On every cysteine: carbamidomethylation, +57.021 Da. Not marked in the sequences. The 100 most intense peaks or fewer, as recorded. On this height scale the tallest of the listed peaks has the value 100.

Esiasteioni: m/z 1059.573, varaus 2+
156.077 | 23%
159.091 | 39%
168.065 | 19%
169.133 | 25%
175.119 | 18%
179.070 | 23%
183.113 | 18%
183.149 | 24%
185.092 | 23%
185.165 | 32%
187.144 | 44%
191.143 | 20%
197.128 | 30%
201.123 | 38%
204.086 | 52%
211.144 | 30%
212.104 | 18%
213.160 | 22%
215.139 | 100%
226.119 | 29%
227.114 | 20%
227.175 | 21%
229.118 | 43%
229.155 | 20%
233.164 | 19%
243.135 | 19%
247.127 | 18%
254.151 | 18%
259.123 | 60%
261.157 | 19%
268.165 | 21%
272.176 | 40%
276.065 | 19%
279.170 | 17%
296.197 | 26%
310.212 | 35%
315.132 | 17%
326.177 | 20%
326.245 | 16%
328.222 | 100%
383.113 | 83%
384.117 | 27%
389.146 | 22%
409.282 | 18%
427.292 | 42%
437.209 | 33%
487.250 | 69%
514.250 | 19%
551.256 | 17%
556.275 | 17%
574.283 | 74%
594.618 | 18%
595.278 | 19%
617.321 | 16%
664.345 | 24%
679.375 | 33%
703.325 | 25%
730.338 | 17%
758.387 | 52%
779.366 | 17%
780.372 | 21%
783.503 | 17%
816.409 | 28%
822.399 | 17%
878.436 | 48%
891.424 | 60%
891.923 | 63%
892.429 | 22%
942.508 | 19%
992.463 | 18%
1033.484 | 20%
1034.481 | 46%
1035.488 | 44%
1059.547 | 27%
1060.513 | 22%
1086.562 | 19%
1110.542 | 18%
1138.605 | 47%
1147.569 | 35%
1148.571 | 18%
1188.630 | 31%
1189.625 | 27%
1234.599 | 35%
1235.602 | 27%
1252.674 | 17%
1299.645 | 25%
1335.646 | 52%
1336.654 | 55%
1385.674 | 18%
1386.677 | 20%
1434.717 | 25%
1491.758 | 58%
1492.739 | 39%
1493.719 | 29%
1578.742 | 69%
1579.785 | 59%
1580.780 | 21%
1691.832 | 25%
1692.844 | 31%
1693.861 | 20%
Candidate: TLLVLSGVTSISMLESPENK
Confidence in the match: 99%
Elemental formula: C92H160N22O32S
Share of listed intensity explained: 31%
Bonds covered: 13 of 19
Order taken from the database: T1-L2, L5-G7, S12-M13, P17-E18, N19-K20
Peak labels: 328.22 (b3+); 215.14 (b2+); 574.28 (y5+); 487.25 (y4+); 1336.65 (y12+ isotope); 1335.65 (y12+); 1034.48 (y9+); 187.14 (a2+); 1035.49 (y9+ isotope); 427.29 (b4+); 1147.57 (y10+); 310.21 (b3-H2O+); 1234.60 (y11+); 197.13 (b2-H2O+); 816.41 (y7+); 1235.60 (y11+ isotope); 1434.72 (y13+); 703.33 (y6+); 261.16 (y2+); 409.28 (b4-H2O+); 1148.57 (y10+ isotope); 783.50 (b8+); 556.28 (y5-H2O+); 326.25 (int(LLV))

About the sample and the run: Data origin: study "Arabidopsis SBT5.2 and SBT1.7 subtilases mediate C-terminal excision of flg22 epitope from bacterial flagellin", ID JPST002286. Peptides were generated by digestion with trypsin. The measurements used Q Exactive as the mass spectrometer and HCD for fragmentation.